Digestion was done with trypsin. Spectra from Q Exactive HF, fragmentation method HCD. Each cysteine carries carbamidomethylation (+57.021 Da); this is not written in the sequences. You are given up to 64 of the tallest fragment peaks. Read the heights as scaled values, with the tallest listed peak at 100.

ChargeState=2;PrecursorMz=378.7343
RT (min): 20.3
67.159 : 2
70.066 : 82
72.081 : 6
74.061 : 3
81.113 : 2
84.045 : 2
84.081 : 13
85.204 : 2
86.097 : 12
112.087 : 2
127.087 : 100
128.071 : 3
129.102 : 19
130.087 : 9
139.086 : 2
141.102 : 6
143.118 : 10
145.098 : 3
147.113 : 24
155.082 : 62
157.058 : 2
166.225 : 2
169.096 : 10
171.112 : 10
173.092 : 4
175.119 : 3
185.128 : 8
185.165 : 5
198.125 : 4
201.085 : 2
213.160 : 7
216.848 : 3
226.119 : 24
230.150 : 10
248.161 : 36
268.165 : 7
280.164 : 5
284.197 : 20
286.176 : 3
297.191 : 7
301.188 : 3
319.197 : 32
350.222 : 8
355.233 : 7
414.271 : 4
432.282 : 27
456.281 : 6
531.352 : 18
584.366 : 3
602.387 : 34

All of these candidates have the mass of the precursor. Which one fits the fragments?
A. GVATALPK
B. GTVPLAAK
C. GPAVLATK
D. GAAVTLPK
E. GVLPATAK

It's C: GPAVLATK.

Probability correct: 0.99
Fragment assignments: 70.066 (imm(P)), 72.081 (imm(V)), 74.061 (imm(T)), 84.081 (imm(K-NH3)), 86.097 (imm(L/I)), 127.087 (a2), 129.102 (y1-H2O), 130.087 (y1-NH3), 141.102 (int(PA-CO)), 143.118 (int(AV-CO)), 145.098 (int(AT-CO)), 147.113 (y1), 155.082 (b2), 169.096 (int(PA)), 171.112 (int(AV)), 173.092 (int(AT)), 185.128 (int(LA)), 185.165 (int(VL-CO)), 198.125 (a3), 213.160 (int(VL)), 226.119 (b3), 230.150 (y2-H2O), 248.161 (y2), 268.165 (int(PAV)), 284.197 (int(AVL)), 286.176 (int(LAT)), 301.188 (y3-H2O), 319.197 (y3), 350.222 (y7^2), 355.233 (int(AVLA)), 414.271 (y4-H2O), 432.282 (y4), 531.352 (y5), 602.387 (y6)